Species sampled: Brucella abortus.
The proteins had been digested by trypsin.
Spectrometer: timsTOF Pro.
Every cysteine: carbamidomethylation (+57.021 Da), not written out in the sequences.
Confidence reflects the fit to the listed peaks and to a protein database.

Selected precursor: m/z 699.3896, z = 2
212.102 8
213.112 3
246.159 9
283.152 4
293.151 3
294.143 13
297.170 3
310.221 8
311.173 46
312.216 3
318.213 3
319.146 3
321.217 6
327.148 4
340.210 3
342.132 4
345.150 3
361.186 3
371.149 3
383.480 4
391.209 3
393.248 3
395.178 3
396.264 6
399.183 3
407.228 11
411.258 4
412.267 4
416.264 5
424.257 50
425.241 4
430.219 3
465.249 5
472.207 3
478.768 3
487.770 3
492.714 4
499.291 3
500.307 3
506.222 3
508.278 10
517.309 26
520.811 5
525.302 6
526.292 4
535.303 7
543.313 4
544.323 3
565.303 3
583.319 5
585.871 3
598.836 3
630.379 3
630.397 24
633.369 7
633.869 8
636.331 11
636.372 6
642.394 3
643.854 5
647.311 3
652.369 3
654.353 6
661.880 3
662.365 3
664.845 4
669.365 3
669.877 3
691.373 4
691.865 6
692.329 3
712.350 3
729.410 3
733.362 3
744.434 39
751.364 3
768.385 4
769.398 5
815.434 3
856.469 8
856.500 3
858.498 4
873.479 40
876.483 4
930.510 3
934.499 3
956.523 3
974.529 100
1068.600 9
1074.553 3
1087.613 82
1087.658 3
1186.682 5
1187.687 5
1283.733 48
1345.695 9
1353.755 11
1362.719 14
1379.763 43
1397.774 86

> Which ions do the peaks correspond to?
212.10: b2
246.16: y2
294.14: b3-NH3
311.17: b3
396.26: a4
407.23: b4-NH3
416.26: y4
424.26: b4
478.77: y9-H2O(2+)
487.77: y9(2+)
499.29: y5-H2O
508.28: b5-NH3
517.31: y5
525.30: b5
535.30: y10-H2O(2+)
630.40: y6
633.37: y12-H2O(2+)
633.87: y12-H2O(2+) 13C
636.33: b6-H2O
654.35: b6
744.43: y7
751.36: b7-NH3
768.39: b7
856.47: y8-NH3
873.48: y8
956.52: y9-H2O
974.53: y9
1087.61: y10
1186.68: y11
1187.69: y11 13C
1283.73: y12
1397.77: precursor

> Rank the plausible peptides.
- NPVLTENLTGLAR (0.99)

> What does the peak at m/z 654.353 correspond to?
The peak at m/z 654.353 is the ion b6, which here means the first 6 residues (NPVLTE), charge 1+.

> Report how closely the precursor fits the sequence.
-2.0 ppm, based on a calculated m/z of 699.3910.

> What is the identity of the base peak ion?
At m/z 974.529: y9, corresponding to the last 9 residues (TENLTGLAR), charge 1+.

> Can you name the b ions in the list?
b2, b3, b4, b5, b6 and b7.